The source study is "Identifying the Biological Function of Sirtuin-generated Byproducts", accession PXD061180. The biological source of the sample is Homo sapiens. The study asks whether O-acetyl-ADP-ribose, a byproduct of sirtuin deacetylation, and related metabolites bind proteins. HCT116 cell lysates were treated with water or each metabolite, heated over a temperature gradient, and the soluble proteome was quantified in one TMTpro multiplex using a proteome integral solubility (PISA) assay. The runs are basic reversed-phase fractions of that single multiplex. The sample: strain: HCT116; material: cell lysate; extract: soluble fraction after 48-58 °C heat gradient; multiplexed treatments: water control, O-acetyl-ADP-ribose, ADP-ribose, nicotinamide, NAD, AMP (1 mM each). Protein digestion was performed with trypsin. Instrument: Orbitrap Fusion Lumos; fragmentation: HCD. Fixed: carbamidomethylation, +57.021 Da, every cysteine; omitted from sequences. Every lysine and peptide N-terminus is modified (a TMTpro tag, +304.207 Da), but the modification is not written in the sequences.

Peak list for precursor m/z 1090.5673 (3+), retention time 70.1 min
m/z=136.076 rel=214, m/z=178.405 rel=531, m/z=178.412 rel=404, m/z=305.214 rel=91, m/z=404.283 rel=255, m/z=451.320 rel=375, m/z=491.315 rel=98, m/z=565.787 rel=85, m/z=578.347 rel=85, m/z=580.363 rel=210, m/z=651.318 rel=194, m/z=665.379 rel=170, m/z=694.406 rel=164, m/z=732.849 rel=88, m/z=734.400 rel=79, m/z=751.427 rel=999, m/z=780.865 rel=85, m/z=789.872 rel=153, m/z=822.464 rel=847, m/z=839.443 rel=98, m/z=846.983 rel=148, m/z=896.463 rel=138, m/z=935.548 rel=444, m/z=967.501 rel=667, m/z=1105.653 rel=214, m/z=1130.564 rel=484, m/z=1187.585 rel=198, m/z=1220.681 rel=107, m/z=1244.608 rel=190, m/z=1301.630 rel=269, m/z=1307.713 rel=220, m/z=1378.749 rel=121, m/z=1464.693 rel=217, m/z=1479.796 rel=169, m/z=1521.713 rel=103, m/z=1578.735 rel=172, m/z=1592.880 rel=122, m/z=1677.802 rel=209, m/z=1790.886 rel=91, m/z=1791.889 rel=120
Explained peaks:
136.076: imm(Y)
305.214: intact tag
404.283: b1
451.320: y1
491.315: b2
578.347: b3
580.363: y2
665.379: b4
694.406: y3
734.400: b5-H2O
751.427: y4
822.464: y5
839.443: b6
896.463: b7
935.548: y6
967.501: b8
1105.653: y8
1130.564: b9
1187.585: b10
1220.681: y9
1244.608: b11
1301.630: b12
1307.713: y10
1378.749: y11
1464.693: b13
1479.796: y12
1521.713: b14
1578.735: b15
1592.880: y13
1677.802: b16
1790.886: b17
1791.889: b17 M+1
Putative IDs:
1. VSSSSSGAYGGGYGGVLTASDGLLAGNEK (confidence 99%)
Mods: only the fixed ones | Formula: C128[13C]14H227N33[15N]4O50 | Calculated monoisotopic mass: 3268.6709 Da | Mass error: +2.8 ppm | Bonds covered: 26 of 28 | Observed mass: 3268.680 Da | Residues whose order the peaks leave open: G22-L23